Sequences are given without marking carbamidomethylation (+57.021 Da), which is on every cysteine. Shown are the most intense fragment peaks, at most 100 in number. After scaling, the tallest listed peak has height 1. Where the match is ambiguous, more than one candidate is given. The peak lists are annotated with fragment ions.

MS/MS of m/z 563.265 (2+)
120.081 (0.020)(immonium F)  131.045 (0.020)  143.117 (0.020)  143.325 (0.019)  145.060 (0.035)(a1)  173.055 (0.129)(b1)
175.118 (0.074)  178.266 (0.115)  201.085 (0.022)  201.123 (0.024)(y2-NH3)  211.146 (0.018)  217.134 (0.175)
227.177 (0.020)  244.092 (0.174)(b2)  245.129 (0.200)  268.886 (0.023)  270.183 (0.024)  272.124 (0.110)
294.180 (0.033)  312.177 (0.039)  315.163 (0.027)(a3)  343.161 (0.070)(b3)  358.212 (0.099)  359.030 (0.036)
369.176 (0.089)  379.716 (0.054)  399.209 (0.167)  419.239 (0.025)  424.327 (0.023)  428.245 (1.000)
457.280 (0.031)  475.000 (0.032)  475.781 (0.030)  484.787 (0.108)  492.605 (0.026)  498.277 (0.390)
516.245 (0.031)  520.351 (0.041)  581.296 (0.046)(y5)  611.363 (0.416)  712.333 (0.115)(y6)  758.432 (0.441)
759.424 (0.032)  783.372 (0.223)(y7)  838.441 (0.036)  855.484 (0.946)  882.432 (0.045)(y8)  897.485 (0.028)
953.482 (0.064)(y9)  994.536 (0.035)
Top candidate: [Carbamyl]-EAVAMESFAK, probable
Mods: carbamylation on the N-terminus; Molecular formula: C48H76N12O17S; Explained intensity: 16%; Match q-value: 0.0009; Protein's organism: Mus musculus; Precursor neutral mass: 1124.515 Da; Stretches of unproven order: E6-K10

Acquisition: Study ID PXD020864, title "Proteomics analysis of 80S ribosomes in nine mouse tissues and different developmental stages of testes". The sample is from Mus musculus. Experimental condition: material: testis; time: adult; extract: 80S ribosome (monosome) proteins. Proteins were proteolysed with trypsin. How were the spectra acquired? On Orbitrap Fusion Lumos, using HCD.